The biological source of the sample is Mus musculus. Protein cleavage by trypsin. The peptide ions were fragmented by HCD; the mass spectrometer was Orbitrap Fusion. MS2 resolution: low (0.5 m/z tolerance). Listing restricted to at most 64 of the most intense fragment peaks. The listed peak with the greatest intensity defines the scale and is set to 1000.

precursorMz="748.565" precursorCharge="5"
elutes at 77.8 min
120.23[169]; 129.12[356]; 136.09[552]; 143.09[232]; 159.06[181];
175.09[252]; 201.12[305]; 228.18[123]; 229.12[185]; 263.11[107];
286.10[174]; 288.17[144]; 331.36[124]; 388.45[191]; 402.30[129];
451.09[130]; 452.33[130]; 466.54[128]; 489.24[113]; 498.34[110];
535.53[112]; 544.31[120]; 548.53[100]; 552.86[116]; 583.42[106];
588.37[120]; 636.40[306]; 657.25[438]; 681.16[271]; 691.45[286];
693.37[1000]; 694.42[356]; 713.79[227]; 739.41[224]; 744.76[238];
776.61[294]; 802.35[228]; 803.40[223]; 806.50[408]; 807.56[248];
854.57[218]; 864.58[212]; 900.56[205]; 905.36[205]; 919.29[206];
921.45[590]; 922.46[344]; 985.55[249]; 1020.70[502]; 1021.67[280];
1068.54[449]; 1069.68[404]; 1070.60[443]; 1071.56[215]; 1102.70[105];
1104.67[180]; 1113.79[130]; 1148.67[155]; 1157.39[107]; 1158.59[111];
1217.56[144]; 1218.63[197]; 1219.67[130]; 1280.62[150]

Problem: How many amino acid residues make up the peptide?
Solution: Residue count: 33.

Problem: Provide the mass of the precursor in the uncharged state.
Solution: 3737.789 Da, found by subtracting 1.00728 from the m/z and multiplying the difference by 5.

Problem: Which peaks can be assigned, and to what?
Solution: {"120.23": "imm. F", "136.09": "imm. Y", "175.09": "y1+", "288.17": "y2+", "402.30": "b7++", "548.53": "b9++", "636.40": "y5+", "657.25": "b17+++", "693.37": "y6+", "694.42": "y6+ 13C", "713.79": "b19+++ or y12++", "776.61": "b13++", "806.50": "y7+", "807.56": "y7+ 13C", "921.45": "y8+", "922.46": "y8+ 13C", "1020.70": "b18++", "1068.54": "y9+", "1104.67": "b20-H2O++", "1113.79": "b20++", "1157.39": "b21++", "1158.59": "y21++ or y31+++"}

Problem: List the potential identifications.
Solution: HKGYGFIEYEKAQSSQDAVSSMNLFDLGGQYLR
Certainty: 98%

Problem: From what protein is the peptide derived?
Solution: Poly(U)-binding-splicing factor PUF60 (Puf60, Q3UEB3), residues 271 to 303.